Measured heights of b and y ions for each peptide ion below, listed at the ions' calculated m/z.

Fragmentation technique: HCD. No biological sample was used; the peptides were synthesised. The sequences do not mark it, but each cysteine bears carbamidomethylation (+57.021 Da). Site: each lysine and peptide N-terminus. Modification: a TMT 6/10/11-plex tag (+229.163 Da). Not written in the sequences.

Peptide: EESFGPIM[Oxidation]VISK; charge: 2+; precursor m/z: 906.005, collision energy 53
359.213;100 (b1+),
376.276;38 (y1+),
463.308;31 (y2+),
488.255;79 (b2+),
575.287;56 (b3+),
576.392;9 (y3+),
675.460;3 (y4+),
722.356;19 (b4+),
779.377;36 (b5+),
876.430;4 (b6+),
989.514;3 (b7+)

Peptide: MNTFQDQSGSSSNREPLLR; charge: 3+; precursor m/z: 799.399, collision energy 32
175.119;58 (y1+),
288.203;4 (y2+),
361.211;16 (b1+),
449.267;2 (y7++),
475.254;10 (b2+),
498.340;48 (y4+),
536.299;2 (y9++),
576.301;24 (b3+),
608.326;4 (y11++),
627.382;8 (y5+),
651.842;4 (y12++),
715.871;100 (y13++),
723.370;24 (b4+),
773.384;6 (y14++),
837.414;6 (y15++),
851.428;18 (b5+),
885.407;8 (b14++),
910.948;6 (y16++),
949.929;28 (b15++),
961.472;8 (y17++),
966.455;56 (b6+),
998.455;4 (b16++),
1018.493;20 (y18++),
1054.997;22 (b17++),
1094.514;6 (b7+),
1111.539;30 (b18++),
1181.546;4 (b8+),
1238.567;2 (b9+),
1430.735;2 (y13+)

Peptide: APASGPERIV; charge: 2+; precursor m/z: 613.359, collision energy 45
118.086;2 (y1+),
231.170;15 (y2+),
301.207;96 (b1+),
307.187;1 (y5++),
387.271;31 (y3+),
398.260;9 (b2+),
469.297;26 (b3+),
498.277;17 (b8++),
516.314;2 (y4+),
554.819;2 (b9++),
613.351;100 (b5+),
670.388;17 (y6+),
757.420;17 (y7+),
828.457;14 (y8+),
839.446;16 (b7+),
925.510;72 (y9+)